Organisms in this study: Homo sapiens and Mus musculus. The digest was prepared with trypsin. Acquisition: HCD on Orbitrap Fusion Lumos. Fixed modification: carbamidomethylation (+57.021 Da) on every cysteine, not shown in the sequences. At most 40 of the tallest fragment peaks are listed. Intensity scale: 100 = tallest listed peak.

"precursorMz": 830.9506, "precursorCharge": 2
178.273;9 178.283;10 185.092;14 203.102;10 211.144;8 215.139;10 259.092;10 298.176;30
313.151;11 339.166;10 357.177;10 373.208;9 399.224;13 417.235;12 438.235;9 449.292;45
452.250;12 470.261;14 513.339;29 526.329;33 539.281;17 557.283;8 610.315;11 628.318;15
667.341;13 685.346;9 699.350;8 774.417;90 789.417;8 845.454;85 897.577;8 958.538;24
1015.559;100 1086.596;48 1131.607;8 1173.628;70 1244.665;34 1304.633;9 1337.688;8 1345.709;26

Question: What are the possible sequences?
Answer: TTLTASAGIAPNTMLAK (high, 99%)

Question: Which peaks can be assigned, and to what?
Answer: 185.09 -> b2-H2O | 203.10 -> b2 | 215.14 -> internal TL | 298.18 -> b3-H2O | 313.15 -> internal PNT | 373.21 -> internal LTAS | 399.22 -> b4-H2O | 417.24 -> b4 | 470.26 -> b5-H2O | 685.35 -> b8-H2O | 774.42 -> y7 | 845.45 -> y8 | 958.54 -> y9 | 1015.56 -> y10 | 1086.60 -> y11 | 1173.63 -> y12 | 1244.67 -> y13 | 1345.71 -> y14